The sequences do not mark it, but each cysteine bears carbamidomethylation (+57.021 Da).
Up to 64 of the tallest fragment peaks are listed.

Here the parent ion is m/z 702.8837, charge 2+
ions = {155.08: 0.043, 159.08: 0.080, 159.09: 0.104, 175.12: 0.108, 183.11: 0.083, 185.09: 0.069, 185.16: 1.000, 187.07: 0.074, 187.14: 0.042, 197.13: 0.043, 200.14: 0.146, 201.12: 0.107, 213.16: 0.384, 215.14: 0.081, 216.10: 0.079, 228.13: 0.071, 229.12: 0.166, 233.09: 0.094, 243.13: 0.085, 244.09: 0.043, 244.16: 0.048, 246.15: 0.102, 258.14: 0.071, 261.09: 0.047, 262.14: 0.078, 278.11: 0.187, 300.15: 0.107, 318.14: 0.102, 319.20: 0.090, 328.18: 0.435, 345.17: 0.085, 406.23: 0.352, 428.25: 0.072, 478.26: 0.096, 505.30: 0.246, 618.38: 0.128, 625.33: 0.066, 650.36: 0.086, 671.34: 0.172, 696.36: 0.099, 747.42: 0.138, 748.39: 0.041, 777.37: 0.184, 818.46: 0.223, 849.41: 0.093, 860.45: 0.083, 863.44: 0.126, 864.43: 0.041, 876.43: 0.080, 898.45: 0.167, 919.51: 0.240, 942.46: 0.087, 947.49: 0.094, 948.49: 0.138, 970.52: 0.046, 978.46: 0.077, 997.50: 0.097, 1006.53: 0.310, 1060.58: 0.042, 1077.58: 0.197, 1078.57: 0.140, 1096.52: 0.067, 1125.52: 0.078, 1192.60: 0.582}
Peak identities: 319.20 is y3 +TAK, 406.23 is y4 +S, 505.30 is y5 +V, 618.38 is y6 +I, 747.42 is y7 +E, 818.46 is y8 +A, 919.51 is y9 +T, 1006.53 is y10 +S, 1077.58 is y11 +A, 1192.60 is y12 +D, 213.16 is b2 +VL, 328.18 is b3 +D, 200.14 is y2-H2O, 201.12 is y2-NH3, 185.16 is a2, 159.08 is int AS, 187.07 is int DA, 215.14 is int EI-CO, 229.12 is int LD, 243.13 is int EI, 300.15 is int LDA
Proposed peptide: VLDASTAEIVSTAK
Conf.: 99%
Calculated monoisotopic mass: 1403.7508 Da
Matched intensity: 58%
Measured neutral mass: 1403.753 Da
Order taken from the database: V1-L2, T12-K14

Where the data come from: The protease used was trypsin. Instrument used: Q Exactive.